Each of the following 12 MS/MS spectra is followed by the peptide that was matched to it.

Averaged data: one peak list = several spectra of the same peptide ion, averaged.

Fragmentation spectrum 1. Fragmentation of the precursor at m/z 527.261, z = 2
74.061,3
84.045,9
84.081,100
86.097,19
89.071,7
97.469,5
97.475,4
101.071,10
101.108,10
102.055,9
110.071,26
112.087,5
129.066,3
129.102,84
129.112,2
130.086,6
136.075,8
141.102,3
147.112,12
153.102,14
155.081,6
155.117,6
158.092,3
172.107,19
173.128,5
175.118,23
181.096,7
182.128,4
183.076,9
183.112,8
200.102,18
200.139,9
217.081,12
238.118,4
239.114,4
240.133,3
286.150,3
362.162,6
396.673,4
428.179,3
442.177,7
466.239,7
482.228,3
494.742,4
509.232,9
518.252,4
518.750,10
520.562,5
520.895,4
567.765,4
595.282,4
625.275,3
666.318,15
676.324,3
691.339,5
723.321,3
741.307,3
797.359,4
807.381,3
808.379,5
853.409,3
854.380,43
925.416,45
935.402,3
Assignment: KAGMAEYQR 0.99
Calculated monoisotopic mass: 1052.5073 Da
Taxon: Escherichia coli
Fragment annotation: 84.045 immonium E-H2O; 84.081 immonium K-NH3; 101.071 immonium Q; 101.108 a1; 102.055 immonium E; 112.087 immonium R-NH3; 129.112 immonium R; 136.075 immonium Y; 158.092 y1-NH3; 175.118 y1; 182.128 b2-H2O; 183.112 b2-NH3; 200.139 b2; 240.133 b3-NH3; 286.150 y2-NH3; 466.239 y3; 518.252 prec-H2O 2+; 518.750 prec-NH3 2+; 595.282 y4; 666.318 y5; 797.359 y6; 854.380 y7; 925.416 y8

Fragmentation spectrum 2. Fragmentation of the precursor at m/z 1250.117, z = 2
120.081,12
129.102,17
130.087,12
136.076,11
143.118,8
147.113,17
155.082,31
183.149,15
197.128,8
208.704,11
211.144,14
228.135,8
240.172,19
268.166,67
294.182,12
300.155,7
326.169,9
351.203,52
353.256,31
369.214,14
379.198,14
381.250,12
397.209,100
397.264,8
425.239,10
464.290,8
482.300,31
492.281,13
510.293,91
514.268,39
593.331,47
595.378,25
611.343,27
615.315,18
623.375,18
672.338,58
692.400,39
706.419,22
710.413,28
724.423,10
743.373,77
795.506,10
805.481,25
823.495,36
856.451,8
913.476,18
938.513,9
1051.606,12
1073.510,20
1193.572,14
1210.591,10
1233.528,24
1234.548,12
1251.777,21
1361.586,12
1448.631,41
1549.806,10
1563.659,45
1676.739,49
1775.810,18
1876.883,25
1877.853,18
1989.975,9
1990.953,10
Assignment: IPGLELTVLDSQC(cam)C(cam)GIAGTYGFK 0.99
Calculated monoisotopic mass: 2498.2185 Da
Taxon: Escherichia coli
Fragment annotation: 120.081 immonium F; 129.102 y1-H2O; 130.087 y1-NH3; 136.076 immonium Y; 147.113 y1; 155.082 int. PG; 183.149 a2; 211.144 b2; 240.172 a3; 268.166 b3; 294.182 y2; 300.155 int. GLE; 351.203 y3; 353.256 a4; 381.250 b4; 397.209 int. PGLE; 482.300 a5; 492.281 b5-H2O; 510.293 b5; 514.268 y4; 595.378 a6; 611.343 int. PGLELT; 615.315 y5; 623.375 b6; 672.338 y6; 706.419 b7-H2O; 724.423 b7; 743.373 y7; 795.506 a8; 805.481 b8-H2O; 823.495 b8; 856.451 y8; 913.476 y9; 1051.606 b10; 1073.510 y10; 1193.572 y22 2+; 1233.528 y11; 1234.548 y11 isotope; 1361.586 y12; 1448.631 y13; 1563.659 y14; 1676.739 y15; 1775.810 y16

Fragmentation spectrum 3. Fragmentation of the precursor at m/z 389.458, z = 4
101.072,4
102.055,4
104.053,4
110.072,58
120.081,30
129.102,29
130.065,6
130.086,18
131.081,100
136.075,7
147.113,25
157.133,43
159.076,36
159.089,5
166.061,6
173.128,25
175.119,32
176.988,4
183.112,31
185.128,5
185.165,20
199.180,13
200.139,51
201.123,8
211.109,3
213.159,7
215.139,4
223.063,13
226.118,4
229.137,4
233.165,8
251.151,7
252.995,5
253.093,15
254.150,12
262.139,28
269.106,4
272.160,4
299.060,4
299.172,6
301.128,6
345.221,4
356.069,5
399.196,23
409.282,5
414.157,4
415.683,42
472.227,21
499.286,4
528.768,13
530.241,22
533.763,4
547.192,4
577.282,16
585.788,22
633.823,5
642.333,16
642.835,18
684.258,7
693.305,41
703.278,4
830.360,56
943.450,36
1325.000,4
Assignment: ISALNIIHYMHDK 0.99
Calculated monoisotopic mass: 1553.8024 Da
Taxon: Escherichia coli
Fragment annotation: 104.053 immonium M; 110.072 immonium H; 129.102 y1-H2O; 130.086 y1-NH3; 131.081 int. SA-CO; 136.075 immonium Y; 147.113 y1; 157.133 int. AL-CO; 159.076 int. SA; 173.128 a2; 183.112 b2-H2O; 185.128 int. AL; 201.123 b2; 251.151 int. IH; 253.093 int. HD; 254.150 b3-H2O; 262.139 y2; 269.106 int. MH; 272.160 b3; 299.172 int. ALN; 301.128 int. HY; 399.196 y3; 415.683 y6 2+; 472.227 y7 2+; 499.286 b5; 528.768 y8 2+; 530.241 y4; 547.192 int. YMHD; 577.282 y9-NH3 2+; 585.788 y9 2+; 633.823 y10-NH3 2+; 642.333 y10 2+; 642.835 y10 2+ isotope; 693.305 y5; 830.360 y6; 943.450 y7

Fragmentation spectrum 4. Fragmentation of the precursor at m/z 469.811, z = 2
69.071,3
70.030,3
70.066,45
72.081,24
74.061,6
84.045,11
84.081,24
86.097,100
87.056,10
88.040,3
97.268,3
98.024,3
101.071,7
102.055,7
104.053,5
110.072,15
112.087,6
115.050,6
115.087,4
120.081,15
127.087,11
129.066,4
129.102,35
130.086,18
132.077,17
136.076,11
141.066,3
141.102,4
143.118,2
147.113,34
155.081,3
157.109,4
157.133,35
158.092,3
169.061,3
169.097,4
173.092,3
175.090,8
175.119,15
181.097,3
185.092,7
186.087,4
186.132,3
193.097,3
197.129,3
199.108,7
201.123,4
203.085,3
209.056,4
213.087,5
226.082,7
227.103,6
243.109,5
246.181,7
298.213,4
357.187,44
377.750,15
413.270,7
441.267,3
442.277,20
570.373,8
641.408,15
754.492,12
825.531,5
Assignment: IALAARPVK 0.99
Calculated monoisotopic mass: 937.6073 Da
Taxon: Escherichia coli
Fragment annotation: 70.066 immonium P; 72.081 immonium V; 84.081 immonium K-NH3; 86.097 immonium L/I; 112.087 immonium R-NH3; 129.102 y1-H2O; 130.086 y1-NH3; 147.113 y1; 157.133 a2; 197.129 int. PV; 246.181 y2; 298.213 b3; 377.750 y7 2+; 413.270 y8 2+; 570.373 y5; 641.408 y6; 754.492 y7; 825.531 y8

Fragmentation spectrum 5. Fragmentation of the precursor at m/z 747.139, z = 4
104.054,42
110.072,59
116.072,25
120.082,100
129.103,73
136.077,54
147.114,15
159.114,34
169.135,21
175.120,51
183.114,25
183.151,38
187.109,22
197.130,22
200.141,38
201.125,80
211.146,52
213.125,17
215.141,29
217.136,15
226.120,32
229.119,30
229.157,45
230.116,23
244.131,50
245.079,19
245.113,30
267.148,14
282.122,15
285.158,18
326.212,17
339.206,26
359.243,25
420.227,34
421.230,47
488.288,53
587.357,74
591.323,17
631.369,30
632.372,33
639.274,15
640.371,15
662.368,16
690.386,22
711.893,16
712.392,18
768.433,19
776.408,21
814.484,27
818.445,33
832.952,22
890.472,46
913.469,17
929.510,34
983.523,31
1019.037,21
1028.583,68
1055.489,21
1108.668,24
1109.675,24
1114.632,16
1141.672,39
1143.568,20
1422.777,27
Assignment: IDKSFVQMASVDEISGHIVDNIVELAR 0.99
Calculated monoisotopic mass: 2984.5277 Da
Taxon: Escherichia coli
Fragment annotation: 104.054 immonium M; 110.072 immonium H; 120.082 immonium F; 159.114 int. SV-CO; 175.120 y1; 187.109 int. SV; 201.125 a2; 229.119 b2; 244.131 int. DK; 245.079 int. DE; 282.122 int. SGH; 339.206 b3-H2O; 359.243 y3; 488.288 y4; 587.357 y5; 591.323 b5; 690.386 b6; 711.893 y13 2+; 712.392 y13 2+ isotope; 768.433 y14 2+; 814.484 y7; 818.445 b7; 832.952 y15 2+; 890.472 y16 2+; 929.510 y8; 983.523 y18 2+; 1019.037 y19 2+; 1028.583 y9; 1141.672 y10; 1143.568 b21 2+; 1422.777 y13

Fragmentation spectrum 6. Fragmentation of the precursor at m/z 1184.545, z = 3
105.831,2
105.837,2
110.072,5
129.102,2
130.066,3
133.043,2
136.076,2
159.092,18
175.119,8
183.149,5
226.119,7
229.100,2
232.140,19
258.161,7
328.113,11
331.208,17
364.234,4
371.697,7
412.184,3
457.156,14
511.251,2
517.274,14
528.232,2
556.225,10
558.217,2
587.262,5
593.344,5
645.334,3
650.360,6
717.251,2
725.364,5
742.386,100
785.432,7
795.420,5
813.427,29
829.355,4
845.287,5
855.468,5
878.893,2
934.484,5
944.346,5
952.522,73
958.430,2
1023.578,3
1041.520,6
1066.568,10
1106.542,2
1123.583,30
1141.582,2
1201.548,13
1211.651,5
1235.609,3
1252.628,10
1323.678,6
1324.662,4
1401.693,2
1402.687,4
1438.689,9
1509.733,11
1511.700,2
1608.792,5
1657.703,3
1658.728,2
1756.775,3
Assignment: IIHTQGYPMC(cam)PDDEVWVADAEGN(deam)PLPQGEVGR 0.99
Calculated monoisotopic mass: 3550.6133 Da
Taxon: Escherichia coli
Fragment annotation: 110.072 immonium H; 133.043 immonium C(cam); 136.076 immonium Y; 159.092 immonium W; 175.119 y1; 226.119 int. PQ; 229.100 int. PM; 232.140 y2; 328.113 int. PDD; 331.208 y3; 364.234 b3; 371.697 y7 2+; 412.184 int. PQGE; 457.156 int. PDDE; 511.251 int. PQGEV; 517.274 y5; 556.225 int. PDDEV; 593.344 b5; 645.334 y6; 650.360 b6; 725.364 y7-NH3; 742.386 y7; 785.432 a7; 795.420 b7-H2O; 813.427 b7; 829.355 b14 2+; 855.468 y8; 878.893 b15 2+; 952.522 y9; 1041.520 b9; 1201.548 b10; 1235.609 y12-H2O; 1324.662 y13; 1657.703 b14; 1658.728 b14 isotope; 1756.775 b15

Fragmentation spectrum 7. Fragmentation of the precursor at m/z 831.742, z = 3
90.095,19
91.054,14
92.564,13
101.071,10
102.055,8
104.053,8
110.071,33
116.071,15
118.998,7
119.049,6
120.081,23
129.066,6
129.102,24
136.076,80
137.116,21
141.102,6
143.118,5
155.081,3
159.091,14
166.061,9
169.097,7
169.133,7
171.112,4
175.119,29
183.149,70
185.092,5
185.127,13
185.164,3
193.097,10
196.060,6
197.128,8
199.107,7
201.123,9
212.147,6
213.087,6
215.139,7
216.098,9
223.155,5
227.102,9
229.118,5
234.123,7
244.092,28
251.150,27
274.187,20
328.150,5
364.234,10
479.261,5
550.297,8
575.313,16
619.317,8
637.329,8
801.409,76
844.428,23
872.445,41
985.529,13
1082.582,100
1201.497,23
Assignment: IHLDASMSCAGDPIPLAPETVAER 0.99
Calculated monoisotopic mass: 2492.2039 Da
Taxon: Escherichia coli
Fragment annotation: 101.071 int. AG-CO; 102.055 immonium E; 104.053 immonium M; 110.071 immonium H; 129.066 int. AG; 141.102 int. AP-CO; 143.118 int. VA-CO; 169.097 int. AP; 171.112 int. VA; 175.119 y1; 185.092 int. DP-CO; 185.127 int. LA; 199.107 int. PE-CO; 201.123 int. TV; 213.087 int. DP; 223.155 a2; 227.102 int. PE; 229.118 int. LD; 244.092 int. AGD; 251.150 b2; 328.150 int. PET; 364.234 b3; 479.261 b4; 550.297 b5; 575.313 y5; 619.317 b6-H2O; 637.329 b6; 801.409 y7; 872.445 y8; 985.529 y9; 1082.582 y10; 1201.497 b12

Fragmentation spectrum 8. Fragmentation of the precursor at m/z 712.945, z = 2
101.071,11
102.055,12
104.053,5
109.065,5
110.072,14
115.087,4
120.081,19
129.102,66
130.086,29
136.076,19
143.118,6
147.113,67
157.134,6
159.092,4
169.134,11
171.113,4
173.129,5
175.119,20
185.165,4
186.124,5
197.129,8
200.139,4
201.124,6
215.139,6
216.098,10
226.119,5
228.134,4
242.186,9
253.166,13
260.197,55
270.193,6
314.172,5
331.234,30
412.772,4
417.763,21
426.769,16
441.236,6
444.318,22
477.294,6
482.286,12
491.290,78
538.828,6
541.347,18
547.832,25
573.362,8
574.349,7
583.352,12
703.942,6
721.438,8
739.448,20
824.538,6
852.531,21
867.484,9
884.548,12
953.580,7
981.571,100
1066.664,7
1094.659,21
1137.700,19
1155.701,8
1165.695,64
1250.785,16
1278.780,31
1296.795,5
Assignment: IRASLPTIELALK 0.99
Calculated monoisotopic mass: 1423.8762 Da
Taxon: Escherichia coli
Fragment annotation: 102.055 immonium E; 129.102 y1-H2O; 130.086 y1-NH3; 147.113 y1; 173.129 int. SL-CO; 197.129 int. TI-H2O; 201.124 int. SL; 215.139 int. TI; 242.186 y2-H2O; 253.166 b2-NH3; 260.197 y2; 270.193 b2; 314.172 int. ELA; 331.234 y3; 417.763 b8-H2O 2+; 426.769 b8 2+; 441.236 int. PTIE; 444.318 y4; 482.286 b9-H2O 2+; 491.290 b9 2+; 538.828 b10-H2O 2+; 541.347 b5; 547.832 b10 2+; 573.362 y5; 574.349 b11-H2O 2+; 583.352 b11 2+; 703.942 prec-H2O 2+; 721.438 b7-H2O; 739.448 b7; 824.538 a8; 852.531 b8; 884.548 y8; 953.580 a9; 981.571 b9; 1066.664 a10; 1094.659 b10; 1137.700 a11; 1155.701 y11; 1165.695 b11; 1250.785 a12; 1278.780 b12

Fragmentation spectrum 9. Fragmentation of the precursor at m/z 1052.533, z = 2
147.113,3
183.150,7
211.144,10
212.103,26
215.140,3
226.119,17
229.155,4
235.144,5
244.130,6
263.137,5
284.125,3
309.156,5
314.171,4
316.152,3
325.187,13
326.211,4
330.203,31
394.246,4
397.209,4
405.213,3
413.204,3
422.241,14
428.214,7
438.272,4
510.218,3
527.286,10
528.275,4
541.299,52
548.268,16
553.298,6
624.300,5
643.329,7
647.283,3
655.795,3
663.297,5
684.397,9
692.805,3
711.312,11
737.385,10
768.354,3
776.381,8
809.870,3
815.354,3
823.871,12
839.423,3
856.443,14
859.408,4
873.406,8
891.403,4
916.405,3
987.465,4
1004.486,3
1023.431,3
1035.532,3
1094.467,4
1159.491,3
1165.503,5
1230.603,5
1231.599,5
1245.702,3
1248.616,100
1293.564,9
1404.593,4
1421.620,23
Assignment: KDQAGIDKIMIDLDGTENK 0.90
Calculated monoisotopic mass: 2103.0518 Da
Taxon: Escherichia coli
Fragment annotation: 147.113 y1; 226.119 b2-H2O; 244.130 b2; 548.268 y5; 663.297 y6; 776.381 y7; 839.423 b8-NH3; 856.443 b8; 873.406 y8-H2O; 891.403 y8; 987.465 y9-NH3; 1004.486 y9; 1230.603 y11-H2O; 1231.599 y11-NH3; 1248.616 y11

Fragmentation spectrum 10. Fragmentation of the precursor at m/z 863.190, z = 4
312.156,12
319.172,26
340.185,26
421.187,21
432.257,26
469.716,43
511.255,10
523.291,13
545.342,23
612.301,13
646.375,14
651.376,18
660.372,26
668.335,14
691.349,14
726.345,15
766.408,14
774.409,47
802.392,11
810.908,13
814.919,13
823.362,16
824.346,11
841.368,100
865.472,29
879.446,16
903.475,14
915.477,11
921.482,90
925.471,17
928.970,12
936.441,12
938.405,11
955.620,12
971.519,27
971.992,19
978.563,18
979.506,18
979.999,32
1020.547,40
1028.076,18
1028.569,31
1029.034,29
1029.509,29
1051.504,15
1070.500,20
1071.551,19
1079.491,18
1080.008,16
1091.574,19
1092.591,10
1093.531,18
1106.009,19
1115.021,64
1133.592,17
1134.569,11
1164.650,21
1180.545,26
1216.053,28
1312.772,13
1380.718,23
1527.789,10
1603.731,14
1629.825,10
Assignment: IVPPSASATN(deam)DPLEVTVETFSEWIVDKTQFK 0.90
Calculated monoisotopic mass: 3448.7290 Da
Taxon: Escherichia coli
Fragment annotation: 340.185 int. PLE; 511.255 int. PPSASA; 523.291 y4; 651.376 y5; 766.408 y6; 814.919 y13 2+; 865.472 y7; 879.446 y14 2+; 921.482 b10-H2O; 928.970 y15 2+; 978.563 y8; 979.506 y16 2+; 979.999 y16 2+ isotope; 1020.547 y17-NH3 2+; 1029.034 y17 2+; 1093.531 y18 2+; 1164.650 y9; 1380.718 y11; 1527.789 y12

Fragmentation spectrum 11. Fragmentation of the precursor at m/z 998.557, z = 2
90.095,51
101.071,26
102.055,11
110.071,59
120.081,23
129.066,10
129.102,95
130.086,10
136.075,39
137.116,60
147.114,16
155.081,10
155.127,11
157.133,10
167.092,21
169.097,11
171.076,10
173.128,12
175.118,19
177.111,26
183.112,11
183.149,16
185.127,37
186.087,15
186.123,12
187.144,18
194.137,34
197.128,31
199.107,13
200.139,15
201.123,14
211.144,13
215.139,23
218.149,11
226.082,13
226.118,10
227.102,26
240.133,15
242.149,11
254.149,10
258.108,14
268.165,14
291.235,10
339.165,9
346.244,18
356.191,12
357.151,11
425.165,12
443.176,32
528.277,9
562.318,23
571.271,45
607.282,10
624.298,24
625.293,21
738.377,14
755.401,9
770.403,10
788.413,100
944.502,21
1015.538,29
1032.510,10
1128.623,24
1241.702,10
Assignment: ITANQNLIIAGVPESEKAK 0.99
Calculated monoisotopic mass: 1995.1001 Da
Taxon: Escherichia coli
Fragment annotation: 101.071 immonium Q; 102.055 immonium E; 129.102 y1-H2O; 130.086 y1-NH3; 147.114 y1; 187.144 a2; 197.128 b2-H2O; 200.139 y2-H2O; 201.123 y2-NH3; 215.139 b2; 218.149 y2; 242.149 int. IAG; 254.149 int. GVP; 268.165 b3-H2O; 346.244 y3; 356.191 int. QNL; 357.151 int. NQN; 443.176 int. PESE; 528.277 b5; 562.318 y5; 571.271 int. PESEK; 625.293 b6-NH3; 738.377 b7-NH3; 755.401 b7; 770.403 y7-H2O; 788.413 y7; 944.502 y9; 1015.538 y10; 1128.623 y11; 1241.702 y12

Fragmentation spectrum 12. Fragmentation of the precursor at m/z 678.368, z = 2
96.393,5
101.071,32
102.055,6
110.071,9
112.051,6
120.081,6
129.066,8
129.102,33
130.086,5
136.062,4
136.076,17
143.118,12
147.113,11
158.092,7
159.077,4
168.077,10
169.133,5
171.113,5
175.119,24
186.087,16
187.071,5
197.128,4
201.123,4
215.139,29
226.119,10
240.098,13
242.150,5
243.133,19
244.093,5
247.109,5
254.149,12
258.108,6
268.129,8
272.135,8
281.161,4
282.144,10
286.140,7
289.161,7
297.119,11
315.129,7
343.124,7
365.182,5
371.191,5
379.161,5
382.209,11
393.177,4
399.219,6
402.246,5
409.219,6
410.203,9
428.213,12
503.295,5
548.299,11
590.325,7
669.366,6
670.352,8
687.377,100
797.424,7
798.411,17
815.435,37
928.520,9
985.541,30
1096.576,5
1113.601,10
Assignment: IEQGIQPSTINR 0.99
Calculated monoisotopic mass: 1354.7205 Da
Fragment annotation: 101.071 immonium Q; 102.055 immonium E; 143.118 int. GI-CO; 158.092 y1-NH3; 171.113 int. GI; 175.119 y1; 186.087 int. QG; 215.139 a2; 226.119 int. QP; 240.098 int. EQ-H2O; 242.150 int. IQ; 243.133 b2; 258.108 int. EQ; 268.129 int. PST-H2O; 272.135 y2-NH3; 286.140 int. PST; 289.161 y2; 297.119 int. EQG-H2O; 315.129 int. EQG; 371.191 b3; 399.219 y7-H2O 2+; 402.246 y3; 410.203 b4-H2O; 428.213 b4; 503.295 y4; 548.299 y10-H2O 2+; 590.325 y5; 670.352 y6-NH3; 687.377 y6; 797.424 y7-H2O; 798.411 y7-NH3; 815.435 y7; 928.520 y8; 985.541 y9; 1096.576 y10-NH3; 1113.601 y10

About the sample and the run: Sample origin: Escherichia coli. The data were collected using HCD fragmentation.